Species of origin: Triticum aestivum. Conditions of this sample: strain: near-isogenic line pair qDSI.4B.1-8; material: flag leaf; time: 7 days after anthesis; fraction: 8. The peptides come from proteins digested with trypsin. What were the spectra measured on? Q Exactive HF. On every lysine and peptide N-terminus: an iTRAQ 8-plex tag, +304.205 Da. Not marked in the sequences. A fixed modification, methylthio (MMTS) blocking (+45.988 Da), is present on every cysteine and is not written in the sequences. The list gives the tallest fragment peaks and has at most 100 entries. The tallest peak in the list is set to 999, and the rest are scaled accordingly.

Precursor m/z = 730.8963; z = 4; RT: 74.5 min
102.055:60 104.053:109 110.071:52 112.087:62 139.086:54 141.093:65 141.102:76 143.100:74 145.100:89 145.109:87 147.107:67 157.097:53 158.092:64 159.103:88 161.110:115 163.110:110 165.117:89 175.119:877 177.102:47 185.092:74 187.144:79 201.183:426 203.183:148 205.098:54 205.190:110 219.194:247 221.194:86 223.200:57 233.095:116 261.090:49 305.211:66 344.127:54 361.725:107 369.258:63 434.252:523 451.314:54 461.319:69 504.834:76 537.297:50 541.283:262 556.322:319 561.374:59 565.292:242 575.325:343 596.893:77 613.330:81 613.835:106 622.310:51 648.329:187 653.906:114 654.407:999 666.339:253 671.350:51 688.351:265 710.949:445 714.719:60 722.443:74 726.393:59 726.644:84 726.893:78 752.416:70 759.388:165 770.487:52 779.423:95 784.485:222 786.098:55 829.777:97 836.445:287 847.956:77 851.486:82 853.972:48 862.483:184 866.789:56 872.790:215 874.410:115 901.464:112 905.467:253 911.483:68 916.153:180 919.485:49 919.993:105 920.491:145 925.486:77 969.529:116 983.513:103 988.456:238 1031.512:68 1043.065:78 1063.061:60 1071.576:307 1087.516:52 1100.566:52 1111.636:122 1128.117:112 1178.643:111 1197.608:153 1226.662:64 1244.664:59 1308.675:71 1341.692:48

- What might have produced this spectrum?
  EMTLGFVDLLRDDFIEKDR (0.99)

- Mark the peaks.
  102.055	imm E
104.053	imm M
112.087	imm R-NH3
158.092	y1-NH3
175.119	y1
177.102	GF-CO internal
205.098	GF internal
233.095	MT internal
305.211	tag ion
361.725	y3^2
434.252	b1
537.297	a2
556.322	y6^2
565.292	b2
575.325	y11^3
613.835	y7^2
648.329	b3-H2O
666.339	b3
671.350	y8^2
714.719	y15^3
722.443	y3
726.393	parent-H2O^4
726.644	parent-NH3^4
726.893	parent-NH3^4 13C
752.416	y16^3
779.423	b4
786.098	y17^3
829.777	y18^3
836.445	b5
847.956	b12^2
851.486	y4
853.972	y11-NH3^2
862.483	y11^2
905.467	b13^2
911.483	y12-NH3^2
916.153	b18^3
919.993	y12^2
920.491	y12^2 13C
969.529	y13^2
983.513	b6
1043.065	y14^2
1063.061	y15-NH3^2
1071.576	y15^2
1111.636	y6
1128.117	y16^2
1178.643	y17^2
1197.608	b8
1226.662	y7
1341.692	y8

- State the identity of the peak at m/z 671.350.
  The m/z 671.350 peak is y8^2, meaning the last 8 residues (DDFIEKDR), charge 2+.